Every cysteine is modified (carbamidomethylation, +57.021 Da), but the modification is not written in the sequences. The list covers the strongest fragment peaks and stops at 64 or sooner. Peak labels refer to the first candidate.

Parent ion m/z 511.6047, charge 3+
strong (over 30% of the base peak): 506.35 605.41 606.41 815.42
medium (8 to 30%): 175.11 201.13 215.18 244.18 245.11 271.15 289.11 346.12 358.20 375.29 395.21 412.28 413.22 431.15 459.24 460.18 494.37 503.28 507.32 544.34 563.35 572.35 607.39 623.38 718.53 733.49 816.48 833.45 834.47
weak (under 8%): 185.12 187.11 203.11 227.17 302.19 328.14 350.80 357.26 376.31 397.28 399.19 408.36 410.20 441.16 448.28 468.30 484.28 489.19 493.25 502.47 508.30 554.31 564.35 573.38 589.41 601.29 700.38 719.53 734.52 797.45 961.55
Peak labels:
| m/z | ion |
|---|---|
| 175.11 | y1+ +R |
| 375.29 | y3+ +SI |
| 506.35 | y4+ +M |
| 605.41 | y5+ +V |
| 718.53 | y6+ +I |
| 833.45 | y7+ +D |
| 961.55 | y8+ +Q |
| 215.18 | b2+ +LT |
| 459.24 | b4+ +DE |
| 572.35 | b5+ +L |
| 700.38 | b6+ +Q |
| 815.42 | b7+ +D |
| 623.38 | b11++ |
| 357.26 | y3-H2O+ |
| 441.16 | b4-H2O+ |
| 554.31 | b5-H2O+ |
| 797.45 | b7-H2O+ |
| 399.19 | b7-H2O++ |
| 187.11 | a2+ |
| 302.19 | a3+ |
| 544.34 | a5+ |
| 376.31 | y3+ iso1 |
| 460.18 | b4+ iso1 |
| 507.32 | y4+ iso1 |
| 573.38 | b5+ iso1 |
| 606.41 | y5+ iso1 |
| 719.53 | y6+ iso1 |
| 816.48 | b7+ iso1 |
| 834.47 | y7+ iso1 |
Candidates, best first:
1. LTDELQDIVMSIR - almost certain, 99%
Molecular formula: C65H113N17O23S
Precursor error: +0.4 ppm
Share of listed intensity explained: 65%
Bonds covered: 10 of 12
Order not shown by the fragments: L1-T2, D3-E4

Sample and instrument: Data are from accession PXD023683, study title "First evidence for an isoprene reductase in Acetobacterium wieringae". Recorded for this sample: organism: enrichment culture (Acetobacterium wieringae and Comamonas sp.); material: cells; medium: H2/bicarbonate minimal medium; treatment: isoprene; time: 10 days. Cleaved with trypsin. Instrument: Orbitrap Fusion Lumos; fragmentation: HCD. Fragment masses are of low resolution, good to about 0.5 m/z.